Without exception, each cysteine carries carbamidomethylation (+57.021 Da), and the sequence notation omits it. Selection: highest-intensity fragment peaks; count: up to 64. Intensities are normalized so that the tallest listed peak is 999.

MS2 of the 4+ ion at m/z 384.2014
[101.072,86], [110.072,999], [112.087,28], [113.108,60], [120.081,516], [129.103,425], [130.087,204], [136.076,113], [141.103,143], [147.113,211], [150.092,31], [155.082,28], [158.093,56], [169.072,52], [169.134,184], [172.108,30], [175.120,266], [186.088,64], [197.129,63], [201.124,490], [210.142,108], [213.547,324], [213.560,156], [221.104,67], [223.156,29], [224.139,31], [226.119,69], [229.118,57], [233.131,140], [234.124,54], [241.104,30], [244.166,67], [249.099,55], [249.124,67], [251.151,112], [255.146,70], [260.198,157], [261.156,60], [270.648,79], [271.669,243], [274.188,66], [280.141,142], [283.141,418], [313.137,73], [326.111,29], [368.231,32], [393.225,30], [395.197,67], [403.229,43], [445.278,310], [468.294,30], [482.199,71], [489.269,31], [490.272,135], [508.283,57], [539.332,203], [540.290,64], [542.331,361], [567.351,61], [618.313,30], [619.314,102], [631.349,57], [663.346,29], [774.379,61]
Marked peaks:
y1 +K	147.113
y2 +L	260.198
y4 +GQ	445.278
y5 +P	542.331
y5^2	271.669
y1-H2O	129.103
y1-NH3	130.087
b2-CH4SO	197.129
b6-CH4SO	663.346
a2	233.131
internal-PGQ	283.141
internal-HSEQ	482.199
imm(Q)	101.072
imm(H)	110.072
Putative IDs:
1. M[Oxidation]LLHSEQHPGQLK [0.90]
Mods: oxidation on M1
Mass error: -0.3 ppm
Cleavages seen: 4 of 12
Protein: Pyrroline-5-carboxylate reductase 1, mitochondrial (PYCR1, P32322)
Residues: 216-228
Neutral mass: 1532.776 Da

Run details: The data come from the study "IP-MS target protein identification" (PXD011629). Sample details: material: SDS-PAGE gel band of immunoprecipitate; treatment: immunoprecipitation with monoclonal antibody; extract: antibody pull-down, in-gel digest. Proteins were subjected to digestion with trypsin. Fragmented using HCD.